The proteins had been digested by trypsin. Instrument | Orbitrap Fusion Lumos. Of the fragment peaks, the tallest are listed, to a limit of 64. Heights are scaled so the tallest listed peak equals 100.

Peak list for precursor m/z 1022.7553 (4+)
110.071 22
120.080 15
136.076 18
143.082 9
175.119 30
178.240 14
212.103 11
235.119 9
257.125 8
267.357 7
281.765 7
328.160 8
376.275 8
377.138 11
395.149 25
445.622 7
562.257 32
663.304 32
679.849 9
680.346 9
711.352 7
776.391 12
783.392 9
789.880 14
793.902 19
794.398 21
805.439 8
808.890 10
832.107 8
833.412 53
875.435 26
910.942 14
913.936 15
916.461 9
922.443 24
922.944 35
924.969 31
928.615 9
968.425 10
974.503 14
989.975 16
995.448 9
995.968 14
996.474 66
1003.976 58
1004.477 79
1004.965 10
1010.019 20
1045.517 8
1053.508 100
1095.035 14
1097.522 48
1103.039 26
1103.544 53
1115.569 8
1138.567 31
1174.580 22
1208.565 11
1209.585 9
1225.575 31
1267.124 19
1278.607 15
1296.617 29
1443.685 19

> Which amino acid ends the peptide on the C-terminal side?
R (arginine).

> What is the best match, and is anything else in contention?
C(+57.02)PHPLTFDVSNPLHLDYVVAAANLFAQTYGLTGSQDR
Reliability: confident, 99%

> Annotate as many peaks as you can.
1053.508: b(18)^2, 1004.477: b(17)^2 13C, 996.474: y(9), 1003.976: b(17)^2, 1103.544: b(19)^2 13C, 833.412: y(8), 1097.522: y(10), 922.944: b(16)^2 13C, 562.257: y(5), 663.304: y(6), 1225.575: y(11), 1138.567: b(20)^2, 175.119: y(1), 1296.617: y(12), 1103.039: b(19)^2, 395.149: b(3), 922.443: b(16)^2, 110.071: imm H, 1443.685: y(13), 136.076: imm Y, 120.080: imm F, 1278.607: y(12)-H2O, 913.936: b(16)-NH3^2, 776.391: y(7), 377.138: b(3)-H2O, 212.103: int(NP), 968.425: b(8), 235.119: int(PH), 143.082: int(AA), 257.125: int(AAN), 328.160: int(AAAN)

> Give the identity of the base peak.
The m/z 1053.508 peak is b(18)^2, meaning the first 18 residues (CPHPLTFDVSNPLHLDYV), charge 2+.